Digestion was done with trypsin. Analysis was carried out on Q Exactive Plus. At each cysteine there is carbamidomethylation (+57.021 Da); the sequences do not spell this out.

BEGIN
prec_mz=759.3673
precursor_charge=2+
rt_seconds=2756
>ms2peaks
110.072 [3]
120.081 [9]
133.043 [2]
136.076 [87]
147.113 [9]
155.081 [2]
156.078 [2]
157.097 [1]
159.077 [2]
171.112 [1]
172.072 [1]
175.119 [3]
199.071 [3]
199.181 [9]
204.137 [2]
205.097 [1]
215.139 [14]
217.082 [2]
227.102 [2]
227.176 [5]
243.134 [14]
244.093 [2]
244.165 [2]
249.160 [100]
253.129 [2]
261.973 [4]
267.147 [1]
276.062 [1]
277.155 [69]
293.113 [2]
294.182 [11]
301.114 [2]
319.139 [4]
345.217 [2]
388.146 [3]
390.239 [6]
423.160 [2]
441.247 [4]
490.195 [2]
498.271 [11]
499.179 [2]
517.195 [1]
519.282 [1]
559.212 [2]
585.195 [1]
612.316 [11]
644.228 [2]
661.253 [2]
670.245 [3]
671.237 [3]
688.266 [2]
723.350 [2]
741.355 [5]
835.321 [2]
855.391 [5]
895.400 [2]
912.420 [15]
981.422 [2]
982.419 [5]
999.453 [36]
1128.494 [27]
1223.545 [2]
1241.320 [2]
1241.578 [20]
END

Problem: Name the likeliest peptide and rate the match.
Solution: YLIESGNENGFFK (high, 99%)

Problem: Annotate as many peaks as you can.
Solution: 120.08 is imm F, 136.08 is imm Y, 147.11 is y1, 172.07 is int GN, 199.07 is int ES-H2O, 199.18 is int LI-CO, 205.10 is int GF, 215.14 is int IE-CO, 217.08 is int ES, 227.18 is int LI, 243.13 is int IE, 244.09 is int NE, 249.16 is a2, 277.16 is b2, 294.18 is y2, 301.11 is int GNE, 319.14 is int NGF, 388.15 is int ESGN, 390.24 is b3, 441.25 is y3, 498.27 is y4, 519.28 is b4, 612.32 is y5, 723.35 is y6-H2O, 741.36 is y6, 895.40 is y8-NH3, 912.42 is y8, 982.42 is y9-NH3, 999.45 is y9, 1128.49 is y10, 1241.58 is y11

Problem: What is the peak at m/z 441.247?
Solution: That's y3 at m/z 441.247, in other words the last 3 residues (FFK), charge 1+.

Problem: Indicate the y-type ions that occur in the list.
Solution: y1, y2, y3, y4, y5, y6, y8, y9, y10 and y11.

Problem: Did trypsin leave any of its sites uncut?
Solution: It has none.

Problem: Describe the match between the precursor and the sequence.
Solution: Referenced to the computed m/z of 759.3672, the error is +0.2 ppm.